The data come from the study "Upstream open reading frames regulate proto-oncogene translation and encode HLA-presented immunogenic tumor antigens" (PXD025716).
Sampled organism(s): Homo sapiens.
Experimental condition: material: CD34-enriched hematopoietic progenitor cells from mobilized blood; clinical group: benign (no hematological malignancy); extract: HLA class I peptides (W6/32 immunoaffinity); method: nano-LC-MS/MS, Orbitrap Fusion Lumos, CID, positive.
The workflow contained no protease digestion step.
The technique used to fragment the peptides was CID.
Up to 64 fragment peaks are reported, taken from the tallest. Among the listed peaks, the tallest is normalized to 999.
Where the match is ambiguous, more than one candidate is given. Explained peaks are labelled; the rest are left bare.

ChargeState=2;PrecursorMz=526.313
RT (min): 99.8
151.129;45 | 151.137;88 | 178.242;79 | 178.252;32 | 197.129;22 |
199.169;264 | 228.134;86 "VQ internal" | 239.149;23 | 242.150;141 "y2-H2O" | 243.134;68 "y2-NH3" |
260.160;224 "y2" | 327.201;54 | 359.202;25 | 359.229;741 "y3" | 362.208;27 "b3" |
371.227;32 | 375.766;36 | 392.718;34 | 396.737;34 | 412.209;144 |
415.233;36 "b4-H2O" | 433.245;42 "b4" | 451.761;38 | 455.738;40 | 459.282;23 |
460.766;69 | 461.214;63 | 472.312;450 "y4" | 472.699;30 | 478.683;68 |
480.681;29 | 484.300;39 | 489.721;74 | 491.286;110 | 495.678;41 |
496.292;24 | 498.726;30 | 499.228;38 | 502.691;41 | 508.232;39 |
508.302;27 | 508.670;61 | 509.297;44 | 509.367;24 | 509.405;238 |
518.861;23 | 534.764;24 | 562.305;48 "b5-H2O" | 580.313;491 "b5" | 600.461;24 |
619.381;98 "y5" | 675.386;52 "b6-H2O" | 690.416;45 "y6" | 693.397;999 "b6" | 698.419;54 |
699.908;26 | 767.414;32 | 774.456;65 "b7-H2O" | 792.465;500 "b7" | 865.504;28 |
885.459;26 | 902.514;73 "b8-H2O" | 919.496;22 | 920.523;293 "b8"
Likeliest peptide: FLTAFLVQI (99%)
PTMs: none
Chemical formula: C53H82N10O12
Monoisotopic mass: 1050.6114 Da
Explained intensity: 66%
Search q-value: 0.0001